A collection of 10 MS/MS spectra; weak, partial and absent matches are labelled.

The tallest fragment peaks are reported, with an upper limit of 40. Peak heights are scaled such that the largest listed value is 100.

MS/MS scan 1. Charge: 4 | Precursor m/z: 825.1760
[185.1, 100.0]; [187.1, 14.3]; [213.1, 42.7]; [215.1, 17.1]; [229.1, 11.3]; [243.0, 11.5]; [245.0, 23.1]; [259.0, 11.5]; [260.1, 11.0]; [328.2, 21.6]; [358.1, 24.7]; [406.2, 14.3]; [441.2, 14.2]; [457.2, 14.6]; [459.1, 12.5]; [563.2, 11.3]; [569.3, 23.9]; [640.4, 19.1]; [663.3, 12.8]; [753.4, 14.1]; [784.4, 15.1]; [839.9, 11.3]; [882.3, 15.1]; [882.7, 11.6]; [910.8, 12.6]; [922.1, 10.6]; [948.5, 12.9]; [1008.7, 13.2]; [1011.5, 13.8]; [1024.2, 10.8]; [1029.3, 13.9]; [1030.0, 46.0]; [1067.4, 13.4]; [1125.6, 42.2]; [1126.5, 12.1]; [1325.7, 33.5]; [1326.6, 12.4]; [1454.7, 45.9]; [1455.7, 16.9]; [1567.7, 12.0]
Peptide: no confident match

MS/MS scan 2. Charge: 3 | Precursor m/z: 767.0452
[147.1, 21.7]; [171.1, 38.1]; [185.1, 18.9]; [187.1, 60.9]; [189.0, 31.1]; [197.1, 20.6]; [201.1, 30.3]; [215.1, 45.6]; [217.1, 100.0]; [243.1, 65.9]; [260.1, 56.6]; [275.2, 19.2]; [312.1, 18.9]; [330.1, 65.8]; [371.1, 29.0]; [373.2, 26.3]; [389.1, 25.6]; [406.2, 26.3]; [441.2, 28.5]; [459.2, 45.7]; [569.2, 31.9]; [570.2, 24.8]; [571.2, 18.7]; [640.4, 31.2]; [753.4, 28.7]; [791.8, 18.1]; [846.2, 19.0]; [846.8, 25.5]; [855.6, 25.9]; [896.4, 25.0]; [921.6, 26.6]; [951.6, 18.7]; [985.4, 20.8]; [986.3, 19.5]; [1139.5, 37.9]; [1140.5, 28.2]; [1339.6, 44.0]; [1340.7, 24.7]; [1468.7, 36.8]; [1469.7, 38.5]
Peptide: TDLEMQIESLNEE[Methyl]LAYMKK
Estimated confidence: 80%
Not ruled out: TDLEMQIESLNE[Methyl]ELAYMKK [10%]
The doubt is over which residue is modified.
Ion assignments, taking the likeliest candidate: 147.1: y1+, 189.0: a2+, 217.1: b2+, 275.2: y2+, 312.1: b3-H2O+, 330.1: b3+, 406.2: y3+, 441.2: b4-H2O+, 459.2: b4+, 569.2: y4+, 640.4: y5+, 753.4: y6+, 791.8: y13++, 855.6: y14++, 896.4: y7+, 985.4: y16++, 1139.5: y9+, 1140.5: y9+ isotope, 1339.6: y11+, 1340.7: y11+ isotope, 1468.7: y12+, 1469.7: y12+ isotope

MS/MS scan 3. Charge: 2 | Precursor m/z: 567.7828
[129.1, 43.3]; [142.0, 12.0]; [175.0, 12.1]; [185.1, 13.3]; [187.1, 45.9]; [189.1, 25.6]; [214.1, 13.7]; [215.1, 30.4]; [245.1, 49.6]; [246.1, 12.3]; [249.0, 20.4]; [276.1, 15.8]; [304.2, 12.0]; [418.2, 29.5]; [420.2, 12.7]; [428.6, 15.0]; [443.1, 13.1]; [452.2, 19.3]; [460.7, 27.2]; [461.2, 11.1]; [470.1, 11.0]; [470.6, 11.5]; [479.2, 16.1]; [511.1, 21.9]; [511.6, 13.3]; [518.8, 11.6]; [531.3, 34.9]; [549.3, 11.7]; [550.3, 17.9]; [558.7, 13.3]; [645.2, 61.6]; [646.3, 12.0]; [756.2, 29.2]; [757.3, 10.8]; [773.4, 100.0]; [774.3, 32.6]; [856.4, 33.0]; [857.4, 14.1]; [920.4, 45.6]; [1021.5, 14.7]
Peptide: ITM[Oxidation]QNLND[Methyl]R
Estimated confidence: 60%
Not ruled out: ITM[Oxidation]QNLNDR[Methyl] [15%]; LTM[Oxidation]QNLNDR[Methyl] [15%]
Ion assignments, taking the likeliest candidate: 175.0: y1+, 187.1: a2+, 215.1: b2+, 304.2: y2+, 418.2: y3+, 460.7: y7++, 531.3: y4+, 558.7: p-H2O++, 645.2: y5+, 646.3: y5+ isotope, 773.4: y6+, 774.3: y6+ isotope, 920.4: y7+, 1021.5: y8+

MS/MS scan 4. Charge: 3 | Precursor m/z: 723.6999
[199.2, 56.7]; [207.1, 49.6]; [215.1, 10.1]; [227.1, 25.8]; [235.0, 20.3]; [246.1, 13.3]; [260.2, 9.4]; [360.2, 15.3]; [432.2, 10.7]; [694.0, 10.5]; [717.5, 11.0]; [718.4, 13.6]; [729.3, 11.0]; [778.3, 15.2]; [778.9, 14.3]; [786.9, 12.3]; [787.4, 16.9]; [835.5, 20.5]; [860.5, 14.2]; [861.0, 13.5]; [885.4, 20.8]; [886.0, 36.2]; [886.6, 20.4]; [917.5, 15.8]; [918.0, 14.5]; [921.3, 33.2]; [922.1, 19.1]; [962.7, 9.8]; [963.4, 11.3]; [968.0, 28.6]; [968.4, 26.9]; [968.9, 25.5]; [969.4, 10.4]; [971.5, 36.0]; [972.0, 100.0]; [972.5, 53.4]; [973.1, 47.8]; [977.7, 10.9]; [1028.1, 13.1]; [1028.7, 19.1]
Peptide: AYTNFDAERDALNIE[Methyl]TAIK
Estimated confidence: 30%
Not ruled out: AYTNFDAE[Methyl]RDALNIETAIK [25%]; AYTNFDAER[Methyl]DALNIETAIK [20%]; AYTNFDAERD[Methyl]ALNIETAIK [10%]
The doubt is over which residue is modified.
Ion assignments, taking the likeliest candidate: 207.1: a2+, 235.0: b2+, 260.2: y2+, 432.2: y4+, 694.0: y12++, 729.3: y13++, 787.4: y14++, 860.5: y15++ or b15-H2O++, 917.5: y16++, 968.0: y17++

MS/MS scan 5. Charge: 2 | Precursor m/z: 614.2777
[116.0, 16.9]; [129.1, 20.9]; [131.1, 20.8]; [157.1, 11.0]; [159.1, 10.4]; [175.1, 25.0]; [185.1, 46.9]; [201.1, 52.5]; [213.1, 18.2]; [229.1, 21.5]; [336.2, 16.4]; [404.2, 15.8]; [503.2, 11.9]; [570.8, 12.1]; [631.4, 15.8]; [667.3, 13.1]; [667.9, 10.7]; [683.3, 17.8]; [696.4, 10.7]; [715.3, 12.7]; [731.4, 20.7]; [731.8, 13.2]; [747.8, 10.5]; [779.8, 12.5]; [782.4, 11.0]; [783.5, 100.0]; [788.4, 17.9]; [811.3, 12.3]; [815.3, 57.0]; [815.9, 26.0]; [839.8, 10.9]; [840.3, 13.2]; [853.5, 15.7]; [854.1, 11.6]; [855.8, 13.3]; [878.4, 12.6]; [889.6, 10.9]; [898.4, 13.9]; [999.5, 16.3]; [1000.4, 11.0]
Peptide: no confident match

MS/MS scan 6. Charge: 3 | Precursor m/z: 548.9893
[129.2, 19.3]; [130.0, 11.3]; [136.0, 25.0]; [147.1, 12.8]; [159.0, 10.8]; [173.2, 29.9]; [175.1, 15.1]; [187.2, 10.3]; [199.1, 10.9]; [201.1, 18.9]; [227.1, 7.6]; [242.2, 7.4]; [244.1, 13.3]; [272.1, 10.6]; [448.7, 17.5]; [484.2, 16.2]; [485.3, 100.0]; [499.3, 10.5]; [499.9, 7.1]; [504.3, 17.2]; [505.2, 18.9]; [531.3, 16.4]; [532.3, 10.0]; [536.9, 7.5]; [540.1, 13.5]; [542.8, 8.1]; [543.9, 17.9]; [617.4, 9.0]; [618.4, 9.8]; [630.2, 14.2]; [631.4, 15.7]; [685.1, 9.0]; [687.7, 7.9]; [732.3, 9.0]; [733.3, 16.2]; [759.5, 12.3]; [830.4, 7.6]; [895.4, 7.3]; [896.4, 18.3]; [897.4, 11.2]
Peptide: TGLIKGSGTAEVE[Methyl]LKK
Estimated confidence: 30%
Not ruled out: TGLIKGSGTAEVELK[Methyl]K [5%]
The doubt is over which residue is modified.
Ion assignments, taking the likeliest candidate: 147.1: y1+, 159.0: b2+, 244.1: a3+, 272.1: b3+, 485.3: a5+, 499.3: b11-H2O++, 531.3: y4+, 630.2: y5+, 687.7: y13++, 759.5: y6+, 830.4: y7+

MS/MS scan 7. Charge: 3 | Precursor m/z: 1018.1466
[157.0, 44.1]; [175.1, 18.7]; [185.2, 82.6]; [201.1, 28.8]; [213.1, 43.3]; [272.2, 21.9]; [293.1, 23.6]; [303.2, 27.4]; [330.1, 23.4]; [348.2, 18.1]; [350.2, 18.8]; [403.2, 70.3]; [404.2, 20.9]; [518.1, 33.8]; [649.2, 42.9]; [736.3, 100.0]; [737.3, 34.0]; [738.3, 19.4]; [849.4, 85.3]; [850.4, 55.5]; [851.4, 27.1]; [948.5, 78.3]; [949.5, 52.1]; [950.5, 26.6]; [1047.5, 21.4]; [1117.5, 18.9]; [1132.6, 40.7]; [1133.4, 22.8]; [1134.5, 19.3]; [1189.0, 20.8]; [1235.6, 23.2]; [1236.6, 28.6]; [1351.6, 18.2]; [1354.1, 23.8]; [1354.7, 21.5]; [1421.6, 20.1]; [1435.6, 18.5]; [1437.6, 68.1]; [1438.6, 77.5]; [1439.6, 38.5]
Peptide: no reliable match

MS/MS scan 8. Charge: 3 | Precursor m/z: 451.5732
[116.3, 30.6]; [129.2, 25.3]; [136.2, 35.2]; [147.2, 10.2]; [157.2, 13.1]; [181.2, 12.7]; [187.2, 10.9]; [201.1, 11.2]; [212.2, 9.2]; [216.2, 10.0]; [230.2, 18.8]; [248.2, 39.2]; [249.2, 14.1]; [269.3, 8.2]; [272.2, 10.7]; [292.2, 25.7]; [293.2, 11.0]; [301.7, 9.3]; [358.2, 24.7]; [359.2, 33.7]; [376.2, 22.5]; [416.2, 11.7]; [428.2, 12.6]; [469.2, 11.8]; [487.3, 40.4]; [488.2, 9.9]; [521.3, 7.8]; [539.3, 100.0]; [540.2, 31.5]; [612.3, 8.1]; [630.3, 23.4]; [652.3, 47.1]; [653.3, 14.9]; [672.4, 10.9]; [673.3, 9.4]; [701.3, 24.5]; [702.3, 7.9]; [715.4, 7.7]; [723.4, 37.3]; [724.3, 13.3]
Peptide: SKAEAE[Methyl]ALYQTK
Estimated confidence: 90%
Molecular formula: C59H97N15O21
Mass error: -0.4 ppm
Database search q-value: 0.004
Stretches of unproven order: S1-K2, A3-E4
Ion assignments: 136.2: imm(Y), 147.2: y1+, 216.2: b2+, 248.2: y2+, 269.3: b3-H2O+, 358.2: y3-H2O+, 359.2: y3-NH3+, 376.2: y3+, 416.2: b4+, 469.2: y8++ or b5-H2O+, 487.3: b5+, 488.2: b5+ isotope, 521.3: y4-H2O+, 539.3: y4+, 540.2: y4+ isotope, 612.3: b6-H2O+, 630.3: b6+, 652.3: y5+, 653.3: y5+ isotope, 701.3: b7+, 702.3: b7+ isotope, 723.4: y6+, 724.3: y6+ isotope

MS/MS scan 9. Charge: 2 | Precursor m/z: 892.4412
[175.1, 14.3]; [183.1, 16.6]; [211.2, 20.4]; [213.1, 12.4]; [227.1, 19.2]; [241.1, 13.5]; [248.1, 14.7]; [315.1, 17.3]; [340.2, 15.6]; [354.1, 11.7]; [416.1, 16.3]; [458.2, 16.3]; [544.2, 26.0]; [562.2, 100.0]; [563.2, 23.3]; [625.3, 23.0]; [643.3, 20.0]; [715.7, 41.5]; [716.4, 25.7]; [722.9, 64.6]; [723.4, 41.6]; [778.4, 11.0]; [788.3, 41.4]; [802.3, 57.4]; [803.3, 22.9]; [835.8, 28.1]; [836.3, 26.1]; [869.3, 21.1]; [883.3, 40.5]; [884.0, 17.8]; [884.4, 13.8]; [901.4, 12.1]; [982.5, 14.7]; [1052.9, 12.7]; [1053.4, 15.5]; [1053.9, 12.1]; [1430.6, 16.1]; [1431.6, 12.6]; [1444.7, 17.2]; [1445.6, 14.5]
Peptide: IPEPGC[Carbamidomethyl]TKVPE[Methyl]PGC[Carbamidomethyl]TK
Estimated confidence: 40%
Ion assignments: 183.1: a2+, 211.2: b2+, 248.1: y2+, 340.2: b3+, 544.2: y5-H2O+, 562.2: y5+, 563.2: y5+ isotope, 722.9: y13++, 778.4: y14-H2O++, 802.3: y7+, 803.3: y7+ isotope, 835.8: y15++, 883.3: p-H2O++, 901.4: y8+, 982.5: b9+, 1444.7: y13+, 1445.6: y13+ isotope

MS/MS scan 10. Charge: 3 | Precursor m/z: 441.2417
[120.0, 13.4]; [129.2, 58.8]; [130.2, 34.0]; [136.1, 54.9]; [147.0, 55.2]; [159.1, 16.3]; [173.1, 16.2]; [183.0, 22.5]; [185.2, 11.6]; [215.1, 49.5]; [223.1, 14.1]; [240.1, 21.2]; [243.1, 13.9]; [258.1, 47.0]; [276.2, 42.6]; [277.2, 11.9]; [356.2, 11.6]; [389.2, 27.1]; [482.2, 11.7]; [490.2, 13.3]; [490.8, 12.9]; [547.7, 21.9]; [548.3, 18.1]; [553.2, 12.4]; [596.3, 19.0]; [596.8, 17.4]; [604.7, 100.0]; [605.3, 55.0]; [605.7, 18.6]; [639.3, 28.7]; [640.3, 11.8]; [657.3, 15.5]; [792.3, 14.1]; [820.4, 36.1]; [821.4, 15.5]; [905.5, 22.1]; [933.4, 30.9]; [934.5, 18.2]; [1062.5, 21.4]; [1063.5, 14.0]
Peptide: LNDRLASYLEK
Estimated confidence: 99%
Molecular formula: C58H96N16O19
Mass error: -0.4 ppm
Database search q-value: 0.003
Stretches of unproven order: R4-L5, S7-Y8
Ion assignments: 129.2: y1-H2O+, 136.1: imm(Y), 147.0: y1+, 258.1: y2-H2O+, 276.2: y2+, 356.2: y6++, 389.2: y3+, 482.2: b4-NH3+, 490.2: y8++, 547.7: y9++, 596.3: y10-NH3++ or y10-H2O++, 604.7: y10++, 639.3: y5+, 640.3: y5+ isotope, 933.4: b8+, 934.5: b8+ isotope

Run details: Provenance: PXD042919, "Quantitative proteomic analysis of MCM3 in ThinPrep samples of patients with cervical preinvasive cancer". The sample was taken from Homo sapiens. Pilot clinical proteomics study testing whether proteins measured in residual ThinPrep cervical cytology samples (notably MCM3 and EVPL) can discriminate women with no lesion (NILM), ASC-US and low-grade lesion or worse (≥LSIL). These runs are the label-free DDA shotgun analyses of individual patient ThinPrep samples, measured in monthly batches on two Orbitrap instruments; targeted PRM was used for quantification. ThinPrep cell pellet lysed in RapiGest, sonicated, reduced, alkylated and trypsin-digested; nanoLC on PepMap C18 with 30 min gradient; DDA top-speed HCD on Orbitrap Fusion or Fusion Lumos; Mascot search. Protease: trypsin. Fragment m/z values are accurate only to about 0.5.